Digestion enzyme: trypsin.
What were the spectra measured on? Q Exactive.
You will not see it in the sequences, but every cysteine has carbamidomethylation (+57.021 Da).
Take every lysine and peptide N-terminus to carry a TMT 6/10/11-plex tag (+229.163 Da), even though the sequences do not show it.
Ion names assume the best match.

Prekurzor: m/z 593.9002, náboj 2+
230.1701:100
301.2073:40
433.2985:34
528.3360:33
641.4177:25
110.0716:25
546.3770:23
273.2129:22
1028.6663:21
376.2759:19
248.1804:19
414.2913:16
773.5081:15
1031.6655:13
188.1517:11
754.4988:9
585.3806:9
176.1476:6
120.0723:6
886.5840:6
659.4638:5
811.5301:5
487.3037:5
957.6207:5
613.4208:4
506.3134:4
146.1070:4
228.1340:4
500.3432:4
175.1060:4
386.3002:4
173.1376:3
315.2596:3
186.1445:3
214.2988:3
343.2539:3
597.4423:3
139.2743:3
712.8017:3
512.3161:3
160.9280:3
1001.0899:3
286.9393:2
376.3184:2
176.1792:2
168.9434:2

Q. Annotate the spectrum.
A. 376.2759 -> y1 | 433.2985 -> y2 | 546.3770 -> y3 | 659.4638 -> y4 | 773.5081 -> y5 | 886.5840 -> y6 | 301.2073 -> b1 | 414.2913 -> b2 | 528.3360 -> b3 | 641.4177 -> b4 | 754.4988 -> b5 | 811.5301 -> b6 | 273.2129 -> a1 | 386.3002 -> a2 | 500.3432 -> a3 | 613.4208 -> a4 | 585.3806 -> p-NH3^2 | 228.1340 -> internal LN | 230.1701 -> tag ion

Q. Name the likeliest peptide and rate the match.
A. ALNLIGK
Estimated probability: 95%

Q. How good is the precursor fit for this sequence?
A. Error +0.6 ppm vs. calculated m/z 593.8998.

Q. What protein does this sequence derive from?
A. A-kinase anchor protein 1, mitochondrial (AKAP1, Q92667), residues 667 to 673; it is shared, with other genes numbering 1.

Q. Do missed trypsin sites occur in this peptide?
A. It has none.

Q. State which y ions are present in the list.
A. y1, y2, y3, y4, y5 and y6.